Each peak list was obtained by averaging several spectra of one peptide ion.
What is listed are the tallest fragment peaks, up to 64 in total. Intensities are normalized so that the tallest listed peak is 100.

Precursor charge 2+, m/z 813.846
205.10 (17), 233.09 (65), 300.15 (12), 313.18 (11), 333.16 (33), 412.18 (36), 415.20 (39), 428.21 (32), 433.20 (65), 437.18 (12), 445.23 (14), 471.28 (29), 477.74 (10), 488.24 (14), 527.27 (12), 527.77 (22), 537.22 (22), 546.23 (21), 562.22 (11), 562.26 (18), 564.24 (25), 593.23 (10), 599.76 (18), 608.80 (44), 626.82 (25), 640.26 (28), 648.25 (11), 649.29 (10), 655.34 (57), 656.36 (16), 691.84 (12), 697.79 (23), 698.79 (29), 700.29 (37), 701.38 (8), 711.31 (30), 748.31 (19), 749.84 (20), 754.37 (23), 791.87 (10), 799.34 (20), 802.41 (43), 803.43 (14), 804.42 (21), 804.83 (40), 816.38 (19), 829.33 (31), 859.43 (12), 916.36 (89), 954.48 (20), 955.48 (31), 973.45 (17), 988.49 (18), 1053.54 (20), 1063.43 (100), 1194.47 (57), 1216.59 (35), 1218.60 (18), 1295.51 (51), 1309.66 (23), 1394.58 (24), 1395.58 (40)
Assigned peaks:
205.10: a2
233.09: b2
415.20: b4-H2O
433.20: b4
537.22: y4
546.23: b5-H2O
564.24: b5
648.25: y10++
697.79: y11++
700.29: y5
711.31: b6
804.83: p-H2O++
829.33: y6
916.36: y7
1063.43: y8
1194.47: y9
1295.51: y10
1394.58: y11
1395.58: y11 isotope
Likeliest peptide: TMVTMFSEYC[Carbamidomethyl]ETK, probability 99%
PTMs: carbamidomethylation on C10
Elemental formula: C69H107N15O24S3
Calculated mass: 1625.6776 Da
Matched intensity: 46%
Cleavages seen: 8 of 12

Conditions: The biological source of the sample is Zea mays. Ion dissociation was performed by CID.